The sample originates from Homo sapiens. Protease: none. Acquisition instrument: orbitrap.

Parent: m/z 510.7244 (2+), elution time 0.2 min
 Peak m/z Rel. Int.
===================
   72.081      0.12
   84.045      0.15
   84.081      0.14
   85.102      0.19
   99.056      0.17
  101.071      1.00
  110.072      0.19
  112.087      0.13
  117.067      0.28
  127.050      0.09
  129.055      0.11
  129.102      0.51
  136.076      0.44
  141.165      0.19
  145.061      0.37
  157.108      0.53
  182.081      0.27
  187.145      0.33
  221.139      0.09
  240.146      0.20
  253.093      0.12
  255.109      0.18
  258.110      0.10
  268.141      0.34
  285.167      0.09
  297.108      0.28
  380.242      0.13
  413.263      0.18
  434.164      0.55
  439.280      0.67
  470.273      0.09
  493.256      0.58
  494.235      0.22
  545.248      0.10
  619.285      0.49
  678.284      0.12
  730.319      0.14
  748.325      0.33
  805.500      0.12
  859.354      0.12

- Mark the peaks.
  182.081	y1 +Y
297.108	y2 +D
434.164	y3 +H
619.285	y5 +GK
748.325	y6 +E
145.061	b2 +GS
730.319	y6-H2O
859.354	y7-NH3
127.050	b2-H2O
255.109	b3-H2O
117.067	a2
84.045	E-H2O immonium
84.081	K-NH3 immonium
101.071	Q immonium
110.072	H immonium
136.076	Y immonium

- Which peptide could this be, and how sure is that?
  #1 GSQEGKHDY, very strong, 99%